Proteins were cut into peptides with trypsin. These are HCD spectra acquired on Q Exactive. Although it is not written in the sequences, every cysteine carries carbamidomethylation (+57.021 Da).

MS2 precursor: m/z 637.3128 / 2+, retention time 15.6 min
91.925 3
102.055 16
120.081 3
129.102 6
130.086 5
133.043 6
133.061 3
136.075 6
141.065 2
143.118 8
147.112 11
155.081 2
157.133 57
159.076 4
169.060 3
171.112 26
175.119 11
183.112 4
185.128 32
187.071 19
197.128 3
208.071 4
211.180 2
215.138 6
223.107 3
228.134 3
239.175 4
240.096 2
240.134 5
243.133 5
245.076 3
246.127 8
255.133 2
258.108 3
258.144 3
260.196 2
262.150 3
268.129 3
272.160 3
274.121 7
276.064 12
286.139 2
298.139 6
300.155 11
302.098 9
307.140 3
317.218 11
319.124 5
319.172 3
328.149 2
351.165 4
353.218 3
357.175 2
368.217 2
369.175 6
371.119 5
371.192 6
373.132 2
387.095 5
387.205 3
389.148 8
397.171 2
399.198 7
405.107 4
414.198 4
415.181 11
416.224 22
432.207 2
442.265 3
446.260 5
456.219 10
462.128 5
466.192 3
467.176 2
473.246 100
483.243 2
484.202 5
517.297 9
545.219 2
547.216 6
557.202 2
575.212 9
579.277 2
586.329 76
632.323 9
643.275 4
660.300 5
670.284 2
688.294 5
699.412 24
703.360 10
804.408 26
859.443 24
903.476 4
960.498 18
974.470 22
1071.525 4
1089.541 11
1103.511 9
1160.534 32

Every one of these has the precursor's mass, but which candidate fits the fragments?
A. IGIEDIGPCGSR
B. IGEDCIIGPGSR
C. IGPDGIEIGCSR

Option: B; peptide: IGEDCIIGPGSR.

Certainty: high
Fragment assignments:
  102.06 E immonium
  133.04 C(cam) immonium
  143.12 a2+
  155.08 internal GP
  159.08 internal GE-CO
  169.06 internal GE-H2O
  171.11 b2+
  175.12 y1+
  187.07 internal GE
  245.08 internal ED
  246.13 internal CI-CO
  262.15 y2+
  272.16 a3+
  274.12 internal CI
  276.06 internal DC
  300.16 b3+
  302.10 internal GED
  319.17 y3+
  387.10 internal EDC-H2O
  387.21 internal CII
  389.15 internal DCI
  397.17 b4-H2O+
  399.20 y4-NH3+
  405.11 internal EDC
  415.18 b4+
  416.22 y4+
  456.22 y5-NH3+
  462.13 internal GEDC
  473.25 y5+
  547.22 a5+
  557.20 b5-H2O+
  575.21 b5+
  586.33 y6+
  660.30 a6+
  670.28 b6-H2O+
  688.29 b6+
  699.41 y7+
  859.44 y8+
  974.47 y9+
  1103.51 y10+
  1160.53 y11+